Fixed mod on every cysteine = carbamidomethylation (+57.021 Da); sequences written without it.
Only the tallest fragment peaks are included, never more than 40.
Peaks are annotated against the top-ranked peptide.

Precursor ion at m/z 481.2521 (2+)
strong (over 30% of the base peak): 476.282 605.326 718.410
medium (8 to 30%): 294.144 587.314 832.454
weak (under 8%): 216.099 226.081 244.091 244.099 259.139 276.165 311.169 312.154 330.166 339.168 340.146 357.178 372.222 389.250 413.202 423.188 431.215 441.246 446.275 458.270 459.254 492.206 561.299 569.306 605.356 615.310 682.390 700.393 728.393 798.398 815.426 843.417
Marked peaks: a2 at 216.099; b2-H2O at 226.081; b2 at 244.091; y2-NH3 at 259.139; y2 at 276.165; int IES-H2O at 312.154; int IES at 330.166; b3-H2O at 339.168; b3-NH3 at 340.146; b3 at 357.178; y3-NH3 at 372.222; y3 at 389.250; int ESLT at 431.215; y4-H2O at 458.270; y4-NH3 at 459.254; y4 at 476.282; y5-H2O at 587.314; y5 at 605.326; y6-H2O at 700.393; y6 at 718.410; y7-NH3 at 815.426; y7 at 832.454
Ranked matches:
1. ENIESLTR (almost certain)
Error: +2.1 ppm; Backbone bonds with an ion: 6 of 7; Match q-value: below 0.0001; Taxon: Schizosaccharomyces pombe; Measured neutral mass: 960.490 Da

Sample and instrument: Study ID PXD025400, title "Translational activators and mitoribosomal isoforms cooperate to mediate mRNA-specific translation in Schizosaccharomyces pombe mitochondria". The sample comes from Schizosaccharomyces pombe 927. Anti-cMyc immunoprecipitation from mitochondria (Mg2+), short SDS-PAGE migration, Coomassie staining, in-gel trypsin digestion; nanoElute C18 Aurora column 100 min gradient, timsTOF Pro PASEF DDA, m/z 100-1700. Conditions of this sample: material: mitochondria; extract: anti-cMyc immunoprecipitate. Protease used: trypsin. The instrument in this experiment was timsTOF Pro.